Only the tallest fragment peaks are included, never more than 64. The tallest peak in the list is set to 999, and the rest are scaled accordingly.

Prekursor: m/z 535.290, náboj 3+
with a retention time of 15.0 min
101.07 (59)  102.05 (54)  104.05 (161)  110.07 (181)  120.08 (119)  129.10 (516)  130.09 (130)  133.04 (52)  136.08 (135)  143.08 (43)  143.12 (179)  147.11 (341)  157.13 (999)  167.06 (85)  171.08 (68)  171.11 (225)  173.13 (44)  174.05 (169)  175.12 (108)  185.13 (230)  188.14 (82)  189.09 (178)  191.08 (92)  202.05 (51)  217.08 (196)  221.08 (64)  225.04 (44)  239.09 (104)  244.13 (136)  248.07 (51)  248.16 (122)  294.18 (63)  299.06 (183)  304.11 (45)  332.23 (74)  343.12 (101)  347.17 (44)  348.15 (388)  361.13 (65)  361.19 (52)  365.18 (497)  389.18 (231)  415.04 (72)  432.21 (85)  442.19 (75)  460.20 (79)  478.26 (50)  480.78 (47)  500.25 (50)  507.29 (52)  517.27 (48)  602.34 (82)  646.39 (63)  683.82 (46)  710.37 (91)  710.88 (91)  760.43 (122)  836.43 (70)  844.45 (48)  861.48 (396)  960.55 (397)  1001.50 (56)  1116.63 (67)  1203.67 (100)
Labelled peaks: 157.13 (a2), 129.10 (y1-H2O), 960.55 (y9), 861.48 (y8), 147.11 (y1), 185.13 (b2), 244.13 (int(SGV)), 130.09 (y1-NH3), 760.43 (y7), 1203.67 (y12), 710.37 (y14 2+), 710.88 (y14 2+ M+1), 602.34 (y12 2+), 332.23 (y3), 1116.63 (y11), 361.13 (int(SESG)), 646.39 (y6), 102.05 (imm E), 480.78 (y9 2+), 304.11 (int(SES))
Peptide: AISESGVVTNTNVGKK - likely
Neutral mass: 1602.848 Da

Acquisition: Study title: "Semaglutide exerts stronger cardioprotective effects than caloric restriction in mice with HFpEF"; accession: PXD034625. Species of origin: Mus musculus. Proteins from plasma digested with trypsin, peptides fractionated offline (Dionex Ultimate 3000), separated by Easy-nLC 1200 and measured on Orbitrap Exploris 480 or Q Exactive HF; DDA library runs, DIA for samples. Sample conditions: material: blood plasma. Protease used: trypsin. The technique used to fragment the peptides was HCD.